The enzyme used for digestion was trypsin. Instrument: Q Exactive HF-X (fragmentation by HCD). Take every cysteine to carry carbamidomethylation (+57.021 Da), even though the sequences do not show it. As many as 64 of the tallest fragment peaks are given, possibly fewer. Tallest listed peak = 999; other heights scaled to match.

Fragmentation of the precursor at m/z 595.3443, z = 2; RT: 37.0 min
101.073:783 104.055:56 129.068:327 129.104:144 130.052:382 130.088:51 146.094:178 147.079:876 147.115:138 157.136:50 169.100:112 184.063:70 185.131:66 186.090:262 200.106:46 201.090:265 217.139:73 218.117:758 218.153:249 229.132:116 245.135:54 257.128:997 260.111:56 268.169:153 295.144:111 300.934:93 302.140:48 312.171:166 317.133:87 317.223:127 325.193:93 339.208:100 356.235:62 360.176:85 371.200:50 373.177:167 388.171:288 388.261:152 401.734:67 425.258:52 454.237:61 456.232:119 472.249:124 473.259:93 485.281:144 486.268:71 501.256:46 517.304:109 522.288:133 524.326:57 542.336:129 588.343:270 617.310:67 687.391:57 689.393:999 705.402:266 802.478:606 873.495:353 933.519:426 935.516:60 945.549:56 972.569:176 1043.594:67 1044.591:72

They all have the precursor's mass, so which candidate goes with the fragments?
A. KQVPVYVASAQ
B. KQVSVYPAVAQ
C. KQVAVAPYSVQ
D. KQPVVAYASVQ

B. The matched b and y ions number 7 for A, 11 for B, 5 for C and 4 for D.

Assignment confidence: very likely, 90%
Fragment ions: 147.079 = y1; 101.073 = Imm-Q; 218.117 = y2; 933.519 = y9; 130.052 = y1-NH3; 873.495 = b8; 705.402 = b6; 201.090 = y2-NH3; 972.569 = b9; 268.169 = int PAV; 485.281 = y5; 542.336 = b5; 339.208 = b3-NH3; 1044.591 = b10+i; 401.734 = b7²⁺; 1043.594 = b10; 356.235 = b3; 687.391 = b6-H2O; 524.326 = b5-H2O; 425.258 = b4-H2O; 371.200 = y4-NH3; 200.106 = y2-H2O
Probable second peptide in the scan: AGQMITAEAVAK, charge 2, m/z 595.32; its peaks: 129.068 = b2; 147.115 = y1; 218.153 = y2; 257.128 = b3; 317.223 = y3; 388.171 = b4; 388.261 = y4; 501.256 = b5; 517.304 = y5; 588.343 = y6; 689.393 = y7; 802.478 = y8